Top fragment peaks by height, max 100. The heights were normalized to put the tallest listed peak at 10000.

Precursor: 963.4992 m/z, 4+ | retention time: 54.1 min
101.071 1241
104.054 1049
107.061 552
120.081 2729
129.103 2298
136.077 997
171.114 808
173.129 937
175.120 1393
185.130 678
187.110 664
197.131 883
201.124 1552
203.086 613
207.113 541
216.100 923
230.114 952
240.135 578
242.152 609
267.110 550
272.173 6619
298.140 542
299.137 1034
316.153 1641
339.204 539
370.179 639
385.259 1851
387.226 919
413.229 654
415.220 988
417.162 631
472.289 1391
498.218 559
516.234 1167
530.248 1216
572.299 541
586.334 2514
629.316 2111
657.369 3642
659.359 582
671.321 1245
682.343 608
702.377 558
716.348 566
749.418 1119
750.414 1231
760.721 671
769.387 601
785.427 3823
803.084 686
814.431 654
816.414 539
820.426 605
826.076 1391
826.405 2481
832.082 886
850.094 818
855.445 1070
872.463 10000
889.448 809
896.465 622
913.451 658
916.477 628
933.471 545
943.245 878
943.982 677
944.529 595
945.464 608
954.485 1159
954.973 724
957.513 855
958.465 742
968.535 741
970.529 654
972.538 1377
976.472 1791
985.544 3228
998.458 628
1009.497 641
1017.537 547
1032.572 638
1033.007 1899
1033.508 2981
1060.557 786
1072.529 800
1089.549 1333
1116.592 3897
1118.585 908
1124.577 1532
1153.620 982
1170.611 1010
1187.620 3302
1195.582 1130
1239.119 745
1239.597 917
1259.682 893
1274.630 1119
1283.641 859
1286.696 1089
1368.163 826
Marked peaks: Q immonium at 101.071, M immonium at 104.054, F immonium at 120.081, internal AV at 171.114, a2 at 173.129, y1 at 175.120, internal VS at 187.110, b2 at 201.124, internal AM at 203.086, internal QS at 216.100, internal TQ at 230.114, internal QI at 242.152, y2 at 272.173, b3-H2O at 298.140, b3 at 316.153, y3 at 385.259, a4 at 387.226, internal RQQ at 413.229, b4 at 415.220, internal SDVD at 417.162, y4 at 472.289, b5 at 530.248, y5 at 586.334, b6 at 629.316, y6 at 657.369, b7 at 716.348, y7 at 785.427, y8-NH3 at 855.445, y8 at 872.463, y9-NH3 at 968.535, b17²⁺ at 976.472, y9 at 985.544, b18²⁺ at 1033.007, b18²⁺ isotope at 1033.508, b19²⁺ at 1089.549, y10 at 1116.592, y11-NH3 at 1170.611, y11 at 1187.620, b21-NH3²⁺ at 1195.582, b22-NH3²⁺ at 1239.119, b23-NH3²⁺ at 1274.630, y12 at 1286.696
Hits:
#1 ISDVDVSSEMTEFVRQQILTQSAVAMLSQANSLPR [99%]
Monoisotopic mass: 3849.9241 Da
Precursor mass error: +11.3 ppm
Intensity explained: 62%
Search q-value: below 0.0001
From protein: Flagellin (DVU_2444, Q729A8)
Precursor neutral mass: 3849.968 Da

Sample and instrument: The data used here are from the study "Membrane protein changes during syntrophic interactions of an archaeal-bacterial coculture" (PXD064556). Species in the dataset: Nitratidesulfovibrio vulgaris str. Hildenborough and Methanococcus maripaludis S2. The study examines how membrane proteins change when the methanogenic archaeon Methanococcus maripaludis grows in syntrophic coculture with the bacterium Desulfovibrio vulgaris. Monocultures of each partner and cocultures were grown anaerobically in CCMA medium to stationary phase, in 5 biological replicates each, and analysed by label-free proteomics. Experimental condition: material: whole cells; medium: CCMA medium, anaerobic, 37 °C; time: stationary phase. Digestion enzyme: trypsin. MS instrument: Orbitrap Exploris 480 | fragmentation: HCD.